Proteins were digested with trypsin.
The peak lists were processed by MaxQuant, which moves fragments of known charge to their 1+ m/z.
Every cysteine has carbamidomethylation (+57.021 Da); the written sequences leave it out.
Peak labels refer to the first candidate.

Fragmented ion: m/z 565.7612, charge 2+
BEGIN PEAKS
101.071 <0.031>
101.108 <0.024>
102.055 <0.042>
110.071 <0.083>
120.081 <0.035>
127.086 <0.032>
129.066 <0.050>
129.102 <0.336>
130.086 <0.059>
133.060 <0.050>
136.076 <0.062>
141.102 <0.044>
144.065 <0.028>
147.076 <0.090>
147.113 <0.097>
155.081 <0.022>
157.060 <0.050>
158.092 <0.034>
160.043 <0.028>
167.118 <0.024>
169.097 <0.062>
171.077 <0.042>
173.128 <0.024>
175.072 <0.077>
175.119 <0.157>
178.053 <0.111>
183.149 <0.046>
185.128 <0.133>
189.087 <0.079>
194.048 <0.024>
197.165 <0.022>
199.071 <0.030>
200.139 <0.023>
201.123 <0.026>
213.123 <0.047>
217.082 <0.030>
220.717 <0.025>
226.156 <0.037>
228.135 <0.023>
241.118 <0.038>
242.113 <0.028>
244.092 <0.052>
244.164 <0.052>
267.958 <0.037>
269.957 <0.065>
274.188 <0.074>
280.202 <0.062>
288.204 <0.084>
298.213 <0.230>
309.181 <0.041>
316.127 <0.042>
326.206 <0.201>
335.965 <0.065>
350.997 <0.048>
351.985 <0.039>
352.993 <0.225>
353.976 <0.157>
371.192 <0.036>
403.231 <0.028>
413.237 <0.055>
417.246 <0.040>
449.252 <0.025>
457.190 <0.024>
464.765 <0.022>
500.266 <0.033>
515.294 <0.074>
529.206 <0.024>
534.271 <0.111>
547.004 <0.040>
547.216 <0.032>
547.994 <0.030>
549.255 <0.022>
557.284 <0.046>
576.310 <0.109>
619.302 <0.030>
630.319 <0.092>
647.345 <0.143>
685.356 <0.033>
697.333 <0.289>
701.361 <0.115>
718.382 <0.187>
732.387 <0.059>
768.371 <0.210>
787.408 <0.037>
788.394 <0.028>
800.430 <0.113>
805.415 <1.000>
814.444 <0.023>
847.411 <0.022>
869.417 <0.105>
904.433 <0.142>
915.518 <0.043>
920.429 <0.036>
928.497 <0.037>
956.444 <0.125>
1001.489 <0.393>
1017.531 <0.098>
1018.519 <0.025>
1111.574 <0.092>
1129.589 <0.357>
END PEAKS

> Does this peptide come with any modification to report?
Nope.

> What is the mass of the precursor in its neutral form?
1129.508 Da, calculated as (m/z − 1.00728) × 2.

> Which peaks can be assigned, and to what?
y1 +R	175.119
y2 +L	288.204
y3 +D	403.231
y4 +M	534.271
y5 +Y	697.333
y6 +A	768.371
y7 +T	869.417
y8 +S	956.444
b2 +SS	175.072
y1-NH3	158.092
b2-H2O	157.060
b3-H2O	244.092
a2	147.076
imm Y	136.076

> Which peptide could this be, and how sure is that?
SSSTAYMDLR
Probability correct: 0.99

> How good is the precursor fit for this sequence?
We calculate m/z 565.7610, so the error is +0.4 ppm.

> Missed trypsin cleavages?
Zero missed sites.

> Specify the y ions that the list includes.
y1, y2, y3, y4, y5, y6, y7 and y8.

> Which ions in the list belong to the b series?
b2.